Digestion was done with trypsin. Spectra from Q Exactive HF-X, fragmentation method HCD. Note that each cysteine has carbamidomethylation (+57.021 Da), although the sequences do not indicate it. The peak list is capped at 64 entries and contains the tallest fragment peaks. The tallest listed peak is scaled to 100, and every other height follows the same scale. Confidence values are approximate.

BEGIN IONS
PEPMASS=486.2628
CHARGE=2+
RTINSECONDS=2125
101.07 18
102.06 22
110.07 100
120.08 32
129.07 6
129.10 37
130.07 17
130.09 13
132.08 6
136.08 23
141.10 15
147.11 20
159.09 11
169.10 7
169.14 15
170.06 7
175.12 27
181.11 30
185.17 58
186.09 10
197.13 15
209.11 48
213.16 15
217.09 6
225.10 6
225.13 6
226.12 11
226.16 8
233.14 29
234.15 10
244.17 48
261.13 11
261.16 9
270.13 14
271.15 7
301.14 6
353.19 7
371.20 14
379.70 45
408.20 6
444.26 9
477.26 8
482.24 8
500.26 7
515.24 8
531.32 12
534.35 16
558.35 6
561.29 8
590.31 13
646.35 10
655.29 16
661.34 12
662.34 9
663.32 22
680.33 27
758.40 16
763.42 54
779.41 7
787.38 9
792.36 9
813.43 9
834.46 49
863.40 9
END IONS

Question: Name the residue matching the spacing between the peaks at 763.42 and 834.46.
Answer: Taking the difference yields 71.04, in agreement with alanine (A), residue mass 71.04.

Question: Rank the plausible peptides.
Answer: HAGGDFVLR
Conf.: 98%

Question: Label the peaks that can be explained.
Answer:
m/z 175.12: y1 +R
m/z 534.35: y4 +FVL
m/z 763.42: y7 +GGD
m/z 834.46: y8 +A
m/z 209.11: b2 +HA
m/z 181.11: a2
m/z 477.26: precursor-H2O++
m/z 186.09: AGG internal
m/z 110.07: imm(H)
m/z 120.08: imm(F)
Probably mixed in: M(+15.99)LFGQAEYEHSK (3+), giving y1 147.11, y2 234.15, b2 261.13, b3 408.20, y4 500.26, y5 663.32, y6 792.36, y7 863.40